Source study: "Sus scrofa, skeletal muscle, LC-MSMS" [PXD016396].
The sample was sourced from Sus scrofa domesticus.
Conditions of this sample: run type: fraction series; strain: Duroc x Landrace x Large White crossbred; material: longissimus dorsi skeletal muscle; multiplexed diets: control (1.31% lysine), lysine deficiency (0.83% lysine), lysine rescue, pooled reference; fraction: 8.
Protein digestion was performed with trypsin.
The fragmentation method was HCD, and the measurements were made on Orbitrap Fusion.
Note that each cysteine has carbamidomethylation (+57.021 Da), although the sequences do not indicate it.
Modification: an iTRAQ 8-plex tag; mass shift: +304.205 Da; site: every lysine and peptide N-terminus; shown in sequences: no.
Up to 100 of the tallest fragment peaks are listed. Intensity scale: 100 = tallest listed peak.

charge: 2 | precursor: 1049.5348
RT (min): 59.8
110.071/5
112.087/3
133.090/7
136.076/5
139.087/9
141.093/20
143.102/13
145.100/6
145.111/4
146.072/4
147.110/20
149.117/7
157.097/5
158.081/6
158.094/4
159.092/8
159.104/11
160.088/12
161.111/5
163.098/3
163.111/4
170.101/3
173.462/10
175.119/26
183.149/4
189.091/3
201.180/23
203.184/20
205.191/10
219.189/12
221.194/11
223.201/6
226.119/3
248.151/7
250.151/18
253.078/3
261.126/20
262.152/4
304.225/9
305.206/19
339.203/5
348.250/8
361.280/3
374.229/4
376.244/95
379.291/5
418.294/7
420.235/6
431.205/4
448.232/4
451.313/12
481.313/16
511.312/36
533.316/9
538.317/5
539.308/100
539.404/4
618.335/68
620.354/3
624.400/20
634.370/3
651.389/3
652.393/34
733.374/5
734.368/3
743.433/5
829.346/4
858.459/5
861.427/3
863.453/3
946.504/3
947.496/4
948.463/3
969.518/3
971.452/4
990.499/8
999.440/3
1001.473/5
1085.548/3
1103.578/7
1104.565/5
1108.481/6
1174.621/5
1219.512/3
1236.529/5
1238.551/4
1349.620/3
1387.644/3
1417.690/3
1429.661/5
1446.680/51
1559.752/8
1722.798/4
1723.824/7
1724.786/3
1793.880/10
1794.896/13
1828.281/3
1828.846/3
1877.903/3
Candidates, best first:
  AYIPLQCSQDGLWSR, probability 0.99
Precursor error: -3.3 ppm | Share of listed intensity explained: 50% | Bonds covered: 13 of 14 | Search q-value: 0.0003 | Neutral mass: 2097.055 Da | Stretches of unproven order: G11-L12
Fragment matches:
112.09,R-NH3 immonium
136.08,Y immonium
158.09,y1-NH3
159.09,W immonium
175.12,y1
262.15,y2
339.20,PLQ internal
348.25,a1
376.24,b1
431.21,y3-NH3
448.23,y3
511.31,a2
539.31,b2
618.34,y5
624.40,a3
652.39,b3
733.37,y6
861.43,y7
948.46,y8
1108.48,y9
1219.51,y10-NH3
1236.53,y10
1349.62,y11
1429.66,y12-NH3
1446.68,y12
1559.75,y13
1722.80,y14